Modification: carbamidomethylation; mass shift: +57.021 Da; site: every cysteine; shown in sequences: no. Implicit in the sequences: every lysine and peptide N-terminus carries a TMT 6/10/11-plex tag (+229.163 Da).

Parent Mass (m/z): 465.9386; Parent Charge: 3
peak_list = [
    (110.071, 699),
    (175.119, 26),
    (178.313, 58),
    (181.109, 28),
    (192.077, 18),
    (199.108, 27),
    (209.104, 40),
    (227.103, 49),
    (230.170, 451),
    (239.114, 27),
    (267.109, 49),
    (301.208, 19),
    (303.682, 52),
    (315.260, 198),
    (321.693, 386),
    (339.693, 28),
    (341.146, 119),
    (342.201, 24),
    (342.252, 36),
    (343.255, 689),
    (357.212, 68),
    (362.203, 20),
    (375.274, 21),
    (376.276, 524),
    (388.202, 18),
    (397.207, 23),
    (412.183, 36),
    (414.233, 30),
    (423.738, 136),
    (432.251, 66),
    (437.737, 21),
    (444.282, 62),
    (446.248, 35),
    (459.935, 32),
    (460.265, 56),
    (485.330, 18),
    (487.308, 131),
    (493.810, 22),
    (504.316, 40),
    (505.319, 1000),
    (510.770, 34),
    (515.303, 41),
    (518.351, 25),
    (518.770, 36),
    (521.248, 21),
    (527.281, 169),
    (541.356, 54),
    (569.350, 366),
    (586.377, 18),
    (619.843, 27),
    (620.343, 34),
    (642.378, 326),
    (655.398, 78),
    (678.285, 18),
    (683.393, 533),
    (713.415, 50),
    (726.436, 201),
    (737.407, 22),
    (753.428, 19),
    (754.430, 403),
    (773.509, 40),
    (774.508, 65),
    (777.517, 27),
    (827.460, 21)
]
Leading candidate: IPENAHEK
Confidence: 0.99
Formula: C56[13C]8H104N14[15N]2O18
Calculated mass: 1394.7924 Da
Explained intensity: 87%
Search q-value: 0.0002
Peak annotations: 376.276 y1; 505.319 y2; 642.378 y3; 321.693 y3++; 713.415 y4; 357.212 y4++; 827.460 y5; 414.233 y5++; 527.281 y7++; 343.255 b1; 569.350 b3; 683.393 b4; 754.430 b5; 446.248 b6++; 510.770 b7++; 487.308 y2-H2O; 518.770 y7-NH3++; 737.407 b5-NH3; 437.737 b6-NH3++; 315.260 a1; 541.356 a3; 655.398 a4; 726.436 a5; 459.935 precursor-H2O+++; 460.265 precursor-NH3+++; 181.109 int. AH-CO; 199.108 int. PE-CO; 209.104 int. AH; 227.103 int. PE; 239.114 int. HE-CO; 267.109 int. HE; 341.146 int. PEN; 412.183 int. PENA; 678.285 int. PENAHE; 110.071 immonium H; 230.170 whole tag

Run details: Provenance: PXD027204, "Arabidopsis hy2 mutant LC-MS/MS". The origin of the sample is Arabidopsis thaliana. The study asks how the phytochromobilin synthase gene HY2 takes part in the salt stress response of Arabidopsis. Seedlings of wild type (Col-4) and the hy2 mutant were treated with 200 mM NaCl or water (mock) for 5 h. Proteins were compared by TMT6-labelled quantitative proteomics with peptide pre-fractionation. Experimental condition: strain: Col-4; material: seedlings; genotype: wild type; medium: half-strength Murashige and Skoog, 1% sucrose, agar; fraction: 5. enzyme=trypsin. Which instrument and fragmentation? Orbitrap Fusion Lumos and HCD.